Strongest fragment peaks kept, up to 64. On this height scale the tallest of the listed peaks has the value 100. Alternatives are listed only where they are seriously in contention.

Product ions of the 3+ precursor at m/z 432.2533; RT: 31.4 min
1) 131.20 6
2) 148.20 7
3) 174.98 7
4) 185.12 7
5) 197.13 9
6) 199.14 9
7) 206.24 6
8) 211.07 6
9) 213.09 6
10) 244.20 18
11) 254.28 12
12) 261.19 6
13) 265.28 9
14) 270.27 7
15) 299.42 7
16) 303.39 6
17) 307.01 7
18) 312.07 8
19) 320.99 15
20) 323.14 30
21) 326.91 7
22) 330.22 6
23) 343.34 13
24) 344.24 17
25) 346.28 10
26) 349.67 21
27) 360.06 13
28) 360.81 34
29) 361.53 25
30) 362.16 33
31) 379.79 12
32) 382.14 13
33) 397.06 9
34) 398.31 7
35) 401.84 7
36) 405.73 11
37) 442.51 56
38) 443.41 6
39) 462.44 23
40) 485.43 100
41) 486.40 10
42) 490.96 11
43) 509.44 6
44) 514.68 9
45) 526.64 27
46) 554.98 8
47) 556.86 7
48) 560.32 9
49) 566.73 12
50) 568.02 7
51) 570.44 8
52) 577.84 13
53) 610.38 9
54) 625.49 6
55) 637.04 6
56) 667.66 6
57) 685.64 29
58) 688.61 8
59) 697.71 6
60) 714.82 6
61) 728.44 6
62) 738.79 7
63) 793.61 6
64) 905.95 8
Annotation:
244.20 y2
254.28 b2
270.27 b5++
343.34 y6++
349.67 b7++
397.06 b8-H2O++
405.73 b8++
442.51 b4
443.41 b4 iso1
462.44 b9++
485.43 y4
486.40 y4 iso1
526.64 b10++
610.38 b6
685.64 y6
Peptide: RPSTPASLLQPK
Posterior probability: 99%
PTMs: none
Calculated mass: 1293.7405 Da
Cleavages seen: 8 of 11
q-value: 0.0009
Order taken from the database: R1-P2, S3-T4, P11-K12

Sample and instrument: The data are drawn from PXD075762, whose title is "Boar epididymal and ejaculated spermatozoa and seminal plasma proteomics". Sample: Sus scrofa domesticus. The study characterises the proteomes of boar epididymal spermatozoa, ejaculated spermatozoa and seminal plasma to identify seminal plasma proteins bound to ejaculated sperm. Pooled samples from several boars were separated by SDS-PAGE into 20 gel bands each, and each band was analysed by nanoLC-MS/MS, in technical triplicate for the sperm samples. Proteins were proteolysed with trypsin. Mass spectrometer LTQ Orbitrap Velos, fragmentation CID. Fragments were measured at unit resolution, so match them within 0.5 m/z.